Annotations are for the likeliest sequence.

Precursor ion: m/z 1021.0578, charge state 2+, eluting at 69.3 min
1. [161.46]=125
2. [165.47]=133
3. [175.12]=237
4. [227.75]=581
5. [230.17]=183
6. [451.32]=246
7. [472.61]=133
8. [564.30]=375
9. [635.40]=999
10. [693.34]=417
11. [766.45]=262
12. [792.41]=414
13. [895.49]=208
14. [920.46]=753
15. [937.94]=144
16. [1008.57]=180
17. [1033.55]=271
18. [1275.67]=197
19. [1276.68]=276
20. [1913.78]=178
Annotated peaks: [(451.32, "y1"), (635.40, "y3"), (766.45, "y4"), (895.49, "y5"), (1008.57, "y6"), (564.30, "b3"), (693.34, "b4"), (792.41, "b5"), (920.46, "b6"), (1033.55, "b7"), (1275.67, "b9"), (1276.68, "b9 isotope")]
Possible identities: {"[TMTpro]-GSDEVQILEMPSK[TMTpro]": "99%"}
Modified residues: a TMTpro tag on the N-terminus and a TMTpro tag on K13
Molecular formula: C76[13C]14H151N17[15N]4O29S
Calculated mass: 2040.1058 Da
Matched intensity: 73%
Backbone bonds with an ion: 9 of 12
Protein match: Guanine nucleotide-binding protein subunit beta-like protein 1 (GNB1L, Q9BYB4)
Species: Homo sapiens
Neutral mass: 2040.101 Da

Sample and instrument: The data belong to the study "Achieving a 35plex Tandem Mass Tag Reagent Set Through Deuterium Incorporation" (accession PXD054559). Organism: Homo sapiens. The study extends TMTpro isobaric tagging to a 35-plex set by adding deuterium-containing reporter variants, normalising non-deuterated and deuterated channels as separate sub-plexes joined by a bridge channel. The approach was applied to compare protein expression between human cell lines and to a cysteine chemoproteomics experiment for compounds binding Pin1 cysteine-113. The sample: material: cells. The digestion used trypsin. Fragmentation | HCD.